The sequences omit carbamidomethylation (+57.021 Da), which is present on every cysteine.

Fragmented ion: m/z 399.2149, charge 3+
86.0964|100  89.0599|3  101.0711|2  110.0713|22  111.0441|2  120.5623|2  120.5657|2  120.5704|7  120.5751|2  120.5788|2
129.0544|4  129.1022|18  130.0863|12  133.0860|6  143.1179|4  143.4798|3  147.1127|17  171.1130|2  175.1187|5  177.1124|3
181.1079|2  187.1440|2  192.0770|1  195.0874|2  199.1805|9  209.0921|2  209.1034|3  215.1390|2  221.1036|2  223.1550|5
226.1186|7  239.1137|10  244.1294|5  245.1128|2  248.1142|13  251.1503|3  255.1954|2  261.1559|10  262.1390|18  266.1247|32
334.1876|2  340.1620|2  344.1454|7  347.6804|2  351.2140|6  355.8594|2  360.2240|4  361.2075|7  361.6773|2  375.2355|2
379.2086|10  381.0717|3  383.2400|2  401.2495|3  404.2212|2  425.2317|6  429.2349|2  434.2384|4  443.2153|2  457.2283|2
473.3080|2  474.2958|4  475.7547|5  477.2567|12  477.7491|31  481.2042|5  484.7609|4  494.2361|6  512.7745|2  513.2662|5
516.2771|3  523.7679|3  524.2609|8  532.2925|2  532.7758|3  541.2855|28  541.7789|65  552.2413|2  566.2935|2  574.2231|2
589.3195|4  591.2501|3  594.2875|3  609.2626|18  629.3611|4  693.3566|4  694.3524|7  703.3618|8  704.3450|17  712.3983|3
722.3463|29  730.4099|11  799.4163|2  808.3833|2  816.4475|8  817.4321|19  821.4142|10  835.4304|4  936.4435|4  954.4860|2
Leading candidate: IGAHIDDIVN(deam)K
Certainty: 99%
Molecular formula: C52H86N14O18
Theoretical neutral mass: 1194.6245 Da
Precursor mass error: -1.3 ppm
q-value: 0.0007
Protein match: Condensin complex subunit dpy-26 (dpy-26, G5EGE9)
Residues the ladder does not order: none
Fragment matches:
- y1, 147.1127
- y2, 262.1390
- y3, 361.2075
- y3^2, 181.1079
- y4, 474.2958
- y5, 589.3195
- y6, 704.3450
- y7, 817.4321
- y8, 954.4860
- y8^2, 477.7491
- y9^2, 513.2662
- y10^2, 541.7789
- b2, 171.1130
- b4, 379.2086
- b7, 722.3463
- b7^2, 361.6773
- b8, 835.4304
- y1-18, 129.1022
- y1-17, 130.0863
- y2-18, 244.1294
- y2-17, 245.1128
- y7-18, 799.4163
- y10-18^2, 532.7758
- a2, 143.1179
- a4, 351.2140
- a7, 694.3524
- int. AH, 209.1034
- int. HI-28, 223.1550
- int. HI, 251.1503
- int. GAH, 266.1247
- int. IDD, 344.1454
- int. DDIV, 443.2153
- int. IDDI, 457.2283
- int. HIDD, 481.2042
- L/I immonium, 86.0964
- H immonium, 110.0713

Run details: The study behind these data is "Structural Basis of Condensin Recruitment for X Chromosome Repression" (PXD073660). The sample was sourced from Caenorhabditis elegans. Recorded for this sample: treatment: BS3 cross-linking; dose: 0.5 mM BS3; extract: in-gel trypsin digest of cross-linked bands. enzyme=trypsin. Mass spectrometer: Orbitrap Ascend.